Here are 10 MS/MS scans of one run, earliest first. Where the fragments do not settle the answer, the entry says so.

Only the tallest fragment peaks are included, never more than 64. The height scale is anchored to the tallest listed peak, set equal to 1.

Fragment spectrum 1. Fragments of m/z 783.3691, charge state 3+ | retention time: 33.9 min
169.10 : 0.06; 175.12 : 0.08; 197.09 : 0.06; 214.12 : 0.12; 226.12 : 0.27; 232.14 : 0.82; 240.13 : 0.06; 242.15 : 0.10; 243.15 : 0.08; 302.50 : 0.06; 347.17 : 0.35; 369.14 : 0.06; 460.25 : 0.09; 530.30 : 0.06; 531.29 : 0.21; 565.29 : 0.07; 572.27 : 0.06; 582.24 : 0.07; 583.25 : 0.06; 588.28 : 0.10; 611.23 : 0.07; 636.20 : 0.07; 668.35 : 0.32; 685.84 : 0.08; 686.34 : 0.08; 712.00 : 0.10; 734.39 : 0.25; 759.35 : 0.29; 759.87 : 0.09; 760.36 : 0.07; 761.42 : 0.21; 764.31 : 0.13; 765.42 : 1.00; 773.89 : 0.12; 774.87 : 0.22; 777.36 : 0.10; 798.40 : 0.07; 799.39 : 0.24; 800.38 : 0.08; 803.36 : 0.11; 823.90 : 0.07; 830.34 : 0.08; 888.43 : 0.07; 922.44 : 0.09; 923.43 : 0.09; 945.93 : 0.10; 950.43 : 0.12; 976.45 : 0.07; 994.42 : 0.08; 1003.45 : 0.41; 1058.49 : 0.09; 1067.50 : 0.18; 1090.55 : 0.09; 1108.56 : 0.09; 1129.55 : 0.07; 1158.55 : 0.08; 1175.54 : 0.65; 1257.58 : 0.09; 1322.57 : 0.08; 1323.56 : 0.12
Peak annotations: 175.12 [y1+ +R], 232.14 [y2+ +G], 347.17 [y3+ +N(deam)], 460.25 [y4+ +I], 531.29 [y5+ +A], 668.35 [y6+ +H], 799.39 [y7+ +M], 685.84 [y12++], 823.90 [y14++ +EF], 888.43 [y15++ +E], 945.93 [y16++ +D], 1003.45 [y17++ +D], 1067.50 [y18++ +K], 712.00 [y18+++], 214.12 [b2+ +VN], 572.27 [b5+ +KDD], 1058.49 [b18++], 197.09 [b2-NH3+], 777.36 [precursor-NH3+++], 243.15 [internal NK], 686.34 [y12++ 13C]
Proposed sequence: VNKDDEEFIESNKMHAIN(deam)GR selected as M+1 - probable, 90%

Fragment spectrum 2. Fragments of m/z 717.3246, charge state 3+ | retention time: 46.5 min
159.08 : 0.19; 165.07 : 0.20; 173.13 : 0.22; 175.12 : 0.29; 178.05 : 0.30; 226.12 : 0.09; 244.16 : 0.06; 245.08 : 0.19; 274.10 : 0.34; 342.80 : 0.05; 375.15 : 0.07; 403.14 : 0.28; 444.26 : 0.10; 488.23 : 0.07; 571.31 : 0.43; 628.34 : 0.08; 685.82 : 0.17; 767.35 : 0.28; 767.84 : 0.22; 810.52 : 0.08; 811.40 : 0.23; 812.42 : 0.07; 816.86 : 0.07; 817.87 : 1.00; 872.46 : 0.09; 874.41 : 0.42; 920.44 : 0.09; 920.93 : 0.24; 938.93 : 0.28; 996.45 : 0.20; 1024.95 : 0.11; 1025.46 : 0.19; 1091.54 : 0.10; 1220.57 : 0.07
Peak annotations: 175.12 [y1+ +R], 444.26 [y4+ +PAT], 811.40 [y7+ +GFY], 685.82 [y11++], 767.35 [y12++ +Y], 817.87 [y13++ +T], 874.41 [y14++ +I], 938.93 [y15++ +E], 996.45 [y16++ +D], 1024.95 [y17++ +G], 159.08 [b2+ +TG], 274.10 [b3+ +D], 403.14 [b4+ +E], 375.15 [a4+], 245.08 [internal DE], 1025.46 [y17++ 13C]
Proposed sequence: TGDEITYQC(cam)RN(deam)GFYPATR - probable, 90%; TGDEITYQ(deam)C(cam)RNGFYPATR - outside chance, 5%
The peaks do not settle the modification site.

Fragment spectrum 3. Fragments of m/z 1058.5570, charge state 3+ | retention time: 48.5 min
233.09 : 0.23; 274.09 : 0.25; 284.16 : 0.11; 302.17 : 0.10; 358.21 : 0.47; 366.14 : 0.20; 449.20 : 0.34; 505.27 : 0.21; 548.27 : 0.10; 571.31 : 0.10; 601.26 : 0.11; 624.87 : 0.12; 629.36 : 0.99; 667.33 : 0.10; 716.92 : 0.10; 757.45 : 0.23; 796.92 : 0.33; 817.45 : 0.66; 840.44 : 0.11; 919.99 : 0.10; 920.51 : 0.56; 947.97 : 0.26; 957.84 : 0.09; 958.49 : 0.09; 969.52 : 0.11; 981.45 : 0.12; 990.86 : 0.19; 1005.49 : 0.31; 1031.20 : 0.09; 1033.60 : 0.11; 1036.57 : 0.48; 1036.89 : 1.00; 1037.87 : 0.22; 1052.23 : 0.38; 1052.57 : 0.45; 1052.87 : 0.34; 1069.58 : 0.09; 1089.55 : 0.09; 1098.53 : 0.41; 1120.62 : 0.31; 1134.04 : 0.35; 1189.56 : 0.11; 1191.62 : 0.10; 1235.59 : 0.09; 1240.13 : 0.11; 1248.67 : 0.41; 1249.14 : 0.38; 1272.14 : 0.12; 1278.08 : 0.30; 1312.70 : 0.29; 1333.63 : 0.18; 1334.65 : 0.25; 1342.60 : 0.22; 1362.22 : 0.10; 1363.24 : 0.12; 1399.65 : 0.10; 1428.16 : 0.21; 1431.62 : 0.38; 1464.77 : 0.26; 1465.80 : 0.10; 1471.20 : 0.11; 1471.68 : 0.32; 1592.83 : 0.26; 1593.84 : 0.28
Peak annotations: 629.36 [y6+], 757.45 [y7+ +K], 920.51 [y8+ +Y], 1033.60 [y9+ +I], 1120.62 [y10+ +S], 624.87 [y11++ +K], 919.99 [y16++], 1069.58 [y19++ +SLV], 1191.62 [y21++ +ED], 1249.14 [y22++ +N(deam)], 302.17 [b3+ +TTV], 449.20 [b4+ +M(ox)], 548.27 [b5+ +V], 1235.59 [b11+], 1334.65 [b12+ +V], 1240.13 [y22-H2O++], 284.16 [b3-H2O+], 1052.23 [precursor-H2O+++]
Proposed sequence: TTVM(ox)VKN(deam)EDSLVFVQTDKSIYKPGQTVK selected as M+1 - favoured, 70%; TTVM(ox)VKNEDSLVFVQTDKSIYKPGQTVK selected as M+2 - outside chance, 20%
The extra dalton could be deamidation or an isotope peak.

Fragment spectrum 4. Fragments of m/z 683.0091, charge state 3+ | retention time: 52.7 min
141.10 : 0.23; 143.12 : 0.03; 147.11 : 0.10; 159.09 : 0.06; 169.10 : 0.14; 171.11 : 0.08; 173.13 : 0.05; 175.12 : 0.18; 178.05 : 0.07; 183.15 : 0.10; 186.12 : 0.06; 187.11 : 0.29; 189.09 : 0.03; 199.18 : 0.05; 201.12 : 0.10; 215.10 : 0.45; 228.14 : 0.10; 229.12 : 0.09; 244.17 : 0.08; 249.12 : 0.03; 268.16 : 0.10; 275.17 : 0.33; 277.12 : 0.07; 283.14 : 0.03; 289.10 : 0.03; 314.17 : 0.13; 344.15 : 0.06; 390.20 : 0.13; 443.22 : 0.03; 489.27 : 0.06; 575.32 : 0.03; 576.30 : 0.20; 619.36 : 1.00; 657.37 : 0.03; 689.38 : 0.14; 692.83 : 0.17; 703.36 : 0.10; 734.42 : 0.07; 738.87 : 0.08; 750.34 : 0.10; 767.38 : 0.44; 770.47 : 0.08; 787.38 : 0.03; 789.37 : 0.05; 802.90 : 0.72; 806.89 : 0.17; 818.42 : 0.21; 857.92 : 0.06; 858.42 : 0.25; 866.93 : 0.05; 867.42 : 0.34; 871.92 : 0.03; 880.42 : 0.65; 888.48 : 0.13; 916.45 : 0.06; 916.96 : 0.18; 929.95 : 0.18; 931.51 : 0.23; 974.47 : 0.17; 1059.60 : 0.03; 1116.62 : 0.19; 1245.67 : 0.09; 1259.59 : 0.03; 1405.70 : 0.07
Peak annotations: 147.11 [y1+ +K], 275.17 [y3+ +GA], 390.20 [y4+ +D], 489.27 [y5+ +V], 576.30 [y6+ +S], 689.38 [y7+ +L], 818.42 [y8+ +E], 931.51 [y9+ +L], 1059.60 [y10+ +K], 1116.62 [y11+ +G], 1245.67 [y12+ +E], 1405.70 [y13+ +C(cam)], 703.36 [y13++], 738.87 [y14++ +A], 767.38 [y15++ +G], 802.90 [y16++ +A], 867.42 [y17++ +Q(deam)], 916.96 [y18++ +V], 974.47 [y19++ +D], 215.10 [b2+ +VD], 314.17 [b3+ +V], 201.12 [y2-NH3+], 858.42 [y17-H2O++], 187.11 [a2+], 186.12 [internal GK], 229.12 [internal VQ(deam)], 289.10 [internal GAC(cam)], 344.15 [internal DVQ(deam)]
Proposed sequence: VDVQ(deam)AGAC(cam)EGKLELSVDGAK - probable, 85%; VDVQAGAC(cam)EGKLELSVDGAK selected as M+1 - outside chance, 15%
The extra dalton could be deamidation or an isotope peak.

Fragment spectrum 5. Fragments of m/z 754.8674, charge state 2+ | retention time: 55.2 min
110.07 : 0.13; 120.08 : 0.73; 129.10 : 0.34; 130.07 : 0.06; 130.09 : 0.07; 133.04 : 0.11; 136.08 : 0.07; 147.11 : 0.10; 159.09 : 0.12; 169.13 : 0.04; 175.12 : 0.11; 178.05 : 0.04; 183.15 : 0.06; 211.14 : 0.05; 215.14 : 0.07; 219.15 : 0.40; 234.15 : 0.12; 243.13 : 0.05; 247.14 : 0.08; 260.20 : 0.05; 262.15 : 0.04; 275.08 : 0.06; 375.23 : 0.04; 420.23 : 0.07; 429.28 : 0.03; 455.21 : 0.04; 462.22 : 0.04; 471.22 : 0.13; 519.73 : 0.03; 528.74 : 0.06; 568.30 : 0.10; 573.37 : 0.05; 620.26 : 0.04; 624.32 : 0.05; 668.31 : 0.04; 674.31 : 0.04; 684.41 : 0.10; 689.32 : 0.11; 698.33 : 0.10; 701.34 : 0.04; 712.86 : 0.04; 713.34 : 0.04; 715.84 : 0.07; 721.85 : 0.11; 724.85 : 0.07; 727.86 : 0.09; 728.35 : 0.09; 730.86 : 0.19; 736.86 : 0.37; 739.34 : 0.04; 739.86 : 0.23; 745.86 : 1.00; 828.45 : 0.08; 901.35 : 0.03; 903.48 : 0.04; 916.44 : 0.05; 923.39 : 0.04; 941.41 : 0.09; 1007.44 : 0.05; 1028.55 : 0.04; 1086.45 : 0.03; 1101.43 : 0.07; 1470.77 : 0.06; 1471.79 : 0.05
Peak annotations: 175.12 [y1+ +R], 262.15 [y2+ +S], 375.23 [y3+ +L], 573.37 [y5+ +VV], 903.48 [y9+], 528.74 [y10++ +D(ca)], 698.33 [y13++ +PIE], 211.14 [b2+ +IP], 684.41 [y6-H2O+], 519.73 [y10-H2O++], 689.32 [y13-H2O++], 183.15 [a2+], 745.86 [precursor-H2O++]
Proposed sequence: IPIEDGSGEVVLSR, carrying a calcium ion in place of two protons (+37.947 Da) at an undetermined site - favoured, 70%

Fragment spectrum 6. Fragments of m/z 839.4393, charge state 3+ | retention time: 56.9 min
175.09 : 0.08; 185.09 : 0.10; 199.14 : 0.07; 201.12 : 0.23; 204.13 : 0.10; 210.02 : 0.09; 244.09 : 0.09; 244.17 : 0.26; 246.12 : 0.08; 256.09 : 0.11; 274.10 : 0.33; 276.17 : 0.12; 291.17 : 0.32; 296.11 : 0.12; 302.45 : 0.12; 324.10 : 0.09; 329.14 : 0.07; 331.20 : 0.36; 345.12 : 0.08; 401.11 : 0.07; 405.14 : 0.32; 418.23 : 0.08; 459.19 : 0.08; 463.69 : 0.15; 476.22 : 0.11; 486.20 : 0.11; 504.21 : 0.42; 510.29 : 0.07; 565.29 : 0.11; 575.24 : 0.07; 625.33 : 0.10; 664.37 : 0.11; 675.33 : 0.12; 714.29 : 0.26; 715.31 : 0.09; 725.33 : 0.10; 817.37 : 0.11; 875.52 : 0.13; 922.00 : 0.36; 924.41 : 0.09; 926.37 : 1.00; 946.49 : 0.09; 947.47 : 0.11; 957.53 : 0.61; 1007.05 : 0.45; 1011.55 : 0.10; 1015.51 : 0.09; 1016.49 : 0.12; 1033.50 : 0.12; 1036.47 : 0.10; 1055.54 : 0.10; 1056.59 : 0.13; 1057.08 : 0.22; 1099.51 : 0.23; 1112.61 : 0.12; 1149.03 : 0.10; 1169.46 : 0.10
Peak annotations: 204.13 [y2+ +GK], 291.17 [y3+ +S], 875.52 [y9+], 922.00 [y18++], 957.53 [y19++ +A], 1007.05 [y20++ +V], 1056.59 [y21++ +V], 274.10 [b3+ +GSE], 405.14 [b4+ +M], 504.21 [b5+ +V], 256.09 [b3-H2O+], 486.20 [b5-H2O+], 1055.54 [b21-NH3++], 476.22 [a5+]
Proposed sequence: GSEMVVAGKLQ(deam)DRGPDVLTATVSGK - favoured, 75%

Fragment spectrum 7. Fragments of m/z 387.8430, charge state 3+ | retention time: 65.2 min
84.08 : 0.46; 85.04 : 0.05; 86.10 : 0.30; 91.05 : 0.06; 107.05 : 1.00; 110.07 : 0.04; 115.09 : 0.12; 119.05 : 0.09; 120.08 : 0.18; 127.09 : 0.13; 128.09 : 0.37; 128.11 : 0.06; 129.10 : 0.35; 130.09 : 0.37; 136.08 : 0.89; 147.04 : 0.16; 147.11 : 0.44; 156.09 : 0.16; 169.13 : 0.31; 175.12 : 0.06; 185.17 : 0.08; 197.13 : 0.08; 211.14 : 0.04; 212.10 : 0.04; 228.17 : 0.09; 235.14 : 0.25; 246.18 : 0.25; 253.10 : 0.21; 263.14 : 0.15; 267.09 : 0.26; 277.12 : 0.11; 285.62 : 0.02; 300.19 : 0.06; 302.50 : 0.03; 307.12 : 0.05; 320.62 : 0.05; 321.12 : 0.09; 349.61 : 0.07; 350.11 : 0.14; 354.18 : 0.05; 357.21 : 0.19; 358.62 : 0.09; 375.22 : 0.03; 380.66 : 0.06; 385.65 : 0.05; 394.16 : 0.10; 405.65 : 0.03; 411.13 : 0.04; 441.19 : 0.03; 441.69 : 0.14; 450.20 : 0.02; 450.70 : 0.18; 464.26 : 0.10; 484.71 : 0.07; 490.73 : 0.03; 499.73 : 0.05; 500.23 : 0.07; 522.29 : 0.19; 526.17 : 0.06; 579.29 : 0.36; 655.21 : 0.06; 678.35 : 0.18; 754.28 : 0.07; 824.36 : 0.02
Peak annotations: nothing assigned
Proposed sequence: no peptide assigned

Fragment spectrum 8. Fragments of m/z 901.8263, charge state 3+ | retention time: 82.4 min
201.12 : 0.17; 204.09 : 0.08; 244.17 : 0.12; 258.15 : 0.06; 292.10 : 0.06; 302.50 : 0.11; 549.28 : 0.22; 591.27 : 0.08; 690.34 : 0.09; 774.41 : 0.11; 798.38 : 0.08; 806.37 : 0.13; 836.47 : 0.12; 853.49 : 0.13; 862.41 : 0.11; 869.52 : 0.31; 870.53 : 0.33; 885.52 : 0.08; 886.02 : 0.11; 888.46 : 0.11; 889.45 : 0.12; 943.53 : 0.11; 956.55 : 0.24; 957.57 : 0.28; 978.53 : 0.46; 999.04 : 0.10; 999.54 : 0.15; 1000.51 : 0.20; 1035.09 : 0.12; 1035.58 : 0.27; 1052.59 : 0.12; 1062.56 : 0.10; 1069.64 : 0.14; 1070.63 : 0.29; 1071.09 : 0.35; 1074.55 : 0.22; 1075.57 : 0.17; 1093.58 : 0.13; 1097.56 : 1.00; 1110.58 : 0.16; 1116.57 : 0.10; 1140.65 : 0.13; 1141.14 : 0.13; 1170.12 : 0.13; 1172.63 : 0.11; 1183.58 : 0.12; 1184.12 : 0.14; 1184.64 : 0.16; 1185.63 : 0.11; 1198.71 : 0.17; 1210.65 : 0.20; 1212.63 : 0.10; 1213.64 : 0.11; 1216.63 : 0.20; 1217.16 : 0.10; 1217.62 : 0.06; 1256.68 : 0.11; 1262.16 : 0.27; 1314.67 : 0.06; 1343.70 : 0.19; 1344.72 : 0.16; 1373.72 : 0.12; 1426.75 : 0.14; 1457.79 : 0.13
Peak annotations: 1052.59 [y9+], 1256.68 [y11+ +GF], 1343.70 [y12+ +S], 978.53 [y18++], 1035.09 [y19++ +I], 1172.63 [y22++ +GM(ox)A], 258.15 [y2-H2O+], 1035.58 [y9-NH3+], 1426.75 [b15-H2O+]
Proposed sequence: VGLSGM(ox)AIADVTLLSGFHALRADLEK selected as M+3 - uncertain, 60%

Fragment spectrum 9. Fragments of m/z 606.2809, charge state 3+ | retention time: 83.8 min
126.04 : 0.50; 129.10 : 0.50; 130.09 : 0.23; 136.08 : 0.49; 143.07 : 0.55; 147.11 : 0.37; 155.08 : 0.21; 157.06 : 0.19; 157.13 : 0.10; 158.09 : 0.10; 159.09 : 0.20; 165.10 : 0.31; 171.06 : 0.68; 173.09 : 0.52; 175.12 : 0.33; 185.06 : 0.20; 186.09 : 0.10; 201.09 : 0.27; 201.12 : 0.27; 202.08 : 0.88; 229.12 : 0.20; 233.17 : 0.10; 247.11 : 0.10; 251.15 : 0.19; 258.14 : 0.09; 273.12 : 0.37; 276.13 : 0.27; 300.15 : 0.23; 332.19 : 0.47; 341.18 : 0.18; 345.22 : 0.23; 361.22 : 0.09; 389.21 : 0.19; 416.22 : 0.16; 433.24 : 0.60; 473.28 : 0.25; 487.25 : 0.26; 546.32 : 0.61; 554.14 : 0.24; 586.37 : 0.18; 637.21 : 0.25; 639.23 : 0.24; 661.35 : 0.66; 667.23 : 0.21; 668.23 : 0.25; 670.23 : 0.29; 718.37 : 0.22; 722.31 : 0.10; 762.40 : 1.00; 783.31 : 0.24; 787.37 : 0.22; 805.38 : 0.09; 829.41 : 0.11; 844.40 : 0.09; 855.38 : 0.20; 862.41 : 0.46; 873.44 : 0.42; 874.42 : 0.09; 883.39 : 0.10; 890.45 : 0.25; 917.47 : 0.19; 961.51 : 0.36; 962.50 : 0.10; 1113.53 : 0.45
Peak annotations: 147.11 [y1+ +K], 332.19 [y3+ +GQ], 433.24 [y4+ +T], 546.32 [y5+ +L], 661.35 [y6+ +D], 762.40 [y7+ +T], 890.45 [y8+ +Q], 202.08 [b2+ +SN], 273.12 [b3+ +A], 554.14 [b5+ +LD(fe)], 667.23 [b6+ +I], 129.10 [y1-H2O+], 130.09 [y1-NH3+], 258.14 [y2-NH3+], 416.22 [y4-NH3+], 873.44 [y8-NH3+], 185.06 [b2-NH3+], 639.23 [a6+]
Proposed sequence: SNALDIIFQTDLTGQK + an iron(III) ion in place of three protons (+52.911 Da) (site open) - probable, 90%

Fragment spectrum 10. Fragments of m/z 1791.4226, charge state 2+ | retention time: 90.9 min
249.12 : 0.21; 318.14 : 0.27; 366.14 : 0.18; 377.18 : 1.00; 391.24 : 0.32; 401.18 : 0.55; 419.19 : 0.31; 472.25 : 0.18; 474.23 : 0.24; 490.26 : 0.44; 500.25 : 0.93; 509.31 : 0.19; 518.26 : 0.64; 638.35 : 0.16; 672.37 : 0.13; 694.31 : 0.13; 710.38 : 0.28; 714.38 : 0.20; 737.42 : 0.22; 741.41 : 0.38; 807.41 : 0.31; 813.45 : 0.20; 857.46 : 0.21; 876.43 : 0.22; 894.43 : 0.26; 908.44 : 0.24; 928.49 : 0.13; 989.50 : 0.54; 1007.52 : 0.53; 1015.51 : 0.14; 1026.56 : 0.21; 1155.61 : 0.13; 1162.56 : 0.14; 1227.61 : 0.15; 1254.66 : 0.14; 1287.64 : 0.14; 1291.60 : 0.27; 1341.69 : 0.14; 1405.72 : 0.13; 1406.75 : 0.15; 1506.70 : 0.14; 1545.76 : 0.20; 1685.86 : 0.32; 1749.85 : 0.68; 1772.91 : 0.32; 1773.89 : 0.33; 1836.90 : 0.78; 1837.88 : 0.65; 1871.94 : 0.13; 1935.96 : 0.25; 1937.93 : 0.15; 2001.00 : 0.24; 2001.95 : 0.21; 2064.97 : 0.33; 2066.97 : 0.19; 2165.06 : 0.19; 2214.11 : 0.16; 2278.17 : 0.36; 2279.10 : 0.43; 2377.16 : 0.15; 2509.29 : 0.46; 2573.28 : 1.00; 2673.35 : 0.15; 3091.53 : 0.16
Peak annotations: 391.24 [y3+ +FPK], 710.38 [y6+ +GYV], 857.46 [y7+ +F], 928.49 [y8+ +A], 1015.51 [y9+ +S], 1162.56 [y10+ +M(ox)], 1291.60 [y11+ +E], 1749.85 [y15+], 1836.90 [y16+ +S], 1935.96 [y17+ +V], 2064.97 [y18+ +E], 2377.16 [y21+ +VNV], 2573.28 [y23+ +PV], 1545.76 [y28++], 249.12 [b2+ +TF], 377.18 [b3+ +Q], 490.26 [b4+ +I], 807.41 [b7+ +PGY], 908.44 [b8+ +T], 1007.52 [b9+ +V], 1685.86 [y15-CH4SO+], 2001.00 [y18-CH4SO+], 2214.11 [y20-CH4SO+], 2509.29 [y23-CH4SO+], 472.25 [b4-H2O+], 989.50 [b9-H2O+], 318.14 [internal PGY], 419.19 [internal PGYT], 509.31 [internal PVVNV], 518.26 [internal PGYTV], 638.35 [internal PVVNVE]
Proposed sequence: TFQIPGYTVPVVNVEVSPFTIEM(ox)SAFGYVFPK selected as M+2 - favoured, 70%; TFQIPGYTVPVVN(deam)VEVSPFTIEM(ox)SAFGYVFPK selected as M+1 - outside chance, 30%
The extra dalton could be deamidation or an isotope peak.

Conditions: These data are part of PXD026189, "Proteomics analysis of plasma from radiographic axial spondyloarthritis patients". The analysed material came from Homo sapiens. Conditions of this sample: material: depleted plasma; time: baseline; treatment: none (pre-treatment); clinical group: axial spondyloarthritis, responder. Digested with trypsin. The measurements were made on Q Exactive HF.